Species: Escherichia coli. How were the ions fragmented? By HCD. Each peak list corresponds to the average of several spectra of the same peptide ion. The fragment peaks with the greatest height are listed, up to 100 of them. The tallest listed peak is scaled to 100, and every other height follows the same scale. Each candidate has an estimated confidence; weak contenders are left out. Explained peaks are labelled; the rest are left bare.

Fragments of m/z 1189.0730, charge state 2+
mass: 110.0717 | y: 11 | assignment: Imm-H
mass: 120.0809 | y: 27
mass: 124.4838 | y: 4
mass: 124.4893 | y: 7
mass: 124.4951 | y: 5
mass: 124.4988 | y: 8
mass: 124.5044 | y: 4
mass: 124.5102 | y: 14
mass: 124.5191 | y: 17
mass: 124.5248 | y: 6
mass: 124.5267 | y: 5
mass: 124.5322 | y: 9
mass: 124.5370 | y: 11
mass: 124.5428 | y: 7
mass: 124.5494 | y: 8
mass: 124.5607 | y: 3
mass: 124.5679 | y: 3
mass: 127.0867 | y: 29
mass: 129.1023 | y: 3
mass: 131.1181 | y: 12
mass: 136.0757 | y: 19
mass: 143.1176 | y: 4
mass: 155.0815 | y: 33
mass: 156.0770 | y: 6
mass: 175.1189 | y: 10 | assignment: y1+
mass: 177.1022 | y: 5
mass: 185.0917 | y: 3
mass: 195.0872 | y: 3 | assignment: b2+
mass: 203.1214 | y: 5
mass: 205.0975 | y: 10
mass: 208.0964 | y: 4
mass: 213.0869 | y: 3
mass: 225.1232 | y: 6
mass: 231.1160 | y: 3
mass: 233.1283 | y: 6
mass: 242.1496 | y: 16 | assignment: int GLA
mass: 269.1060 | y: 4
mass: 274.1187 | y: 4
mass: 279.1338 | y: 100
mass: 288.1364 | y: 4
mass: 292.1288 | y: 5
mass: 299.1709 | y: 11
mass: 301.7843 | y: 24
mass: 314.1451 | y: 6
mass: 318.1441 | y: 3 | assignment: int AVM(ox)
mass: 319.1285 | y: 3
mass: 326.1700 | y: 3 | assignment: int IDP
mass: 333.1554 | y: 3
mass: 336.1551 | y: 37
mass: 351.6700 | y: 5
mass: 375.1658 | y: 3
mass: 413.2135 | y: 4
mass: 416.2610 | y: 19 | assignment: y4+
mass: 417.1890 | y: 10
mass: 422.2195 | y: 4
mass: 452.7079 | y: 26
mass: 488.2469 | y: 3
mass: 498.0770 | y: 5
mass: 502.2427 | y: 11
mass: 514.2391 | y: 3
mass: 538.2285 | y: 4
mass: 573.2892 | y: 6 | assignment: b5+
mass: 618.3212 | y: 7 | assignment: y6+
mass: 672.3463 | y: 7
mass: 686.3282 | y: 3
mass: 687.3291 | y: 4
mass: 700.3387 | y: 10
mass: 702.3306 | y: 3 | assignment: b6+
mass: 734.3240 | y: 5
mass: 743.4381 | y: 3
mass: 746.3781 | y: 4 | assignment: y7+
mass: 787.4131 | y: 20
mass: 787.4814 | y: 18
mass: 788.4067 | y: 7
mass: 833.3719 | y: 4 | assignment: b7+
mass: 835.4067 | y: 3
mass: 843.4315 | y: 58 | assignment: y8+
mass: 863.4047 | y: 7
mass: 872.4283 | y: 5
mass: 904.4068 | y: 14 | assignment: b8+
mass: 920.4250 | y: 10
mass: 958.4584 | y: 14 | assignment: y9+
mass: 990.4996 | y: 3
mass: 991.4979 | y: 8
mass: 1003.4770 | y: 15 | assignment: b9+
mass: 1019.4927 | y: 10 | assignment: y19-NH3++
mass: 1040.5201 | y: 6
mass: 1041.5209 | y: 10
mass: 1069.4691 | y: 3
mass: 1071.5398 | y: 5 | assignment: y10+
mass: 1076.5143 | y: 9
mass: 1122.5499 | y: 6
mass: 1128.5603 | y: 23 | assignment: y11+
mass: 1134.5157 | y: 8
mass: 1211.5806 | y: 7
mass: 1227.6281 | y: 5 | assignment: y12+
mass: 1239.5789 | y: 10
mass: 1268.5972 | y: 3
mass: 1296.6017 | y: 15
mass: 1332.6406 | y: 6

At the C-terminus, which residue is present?
The residue is arginine (R).

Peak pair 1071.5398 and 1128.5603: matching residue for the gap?
The separation is 57.0205, consistent with glycine (G) at residue mass 57.0215.

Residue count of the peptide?
Number of residues: 22.

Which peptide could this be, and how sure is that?
HGQHLEMAVM(ox)VGIDPQSDGLAR (prob. 99%)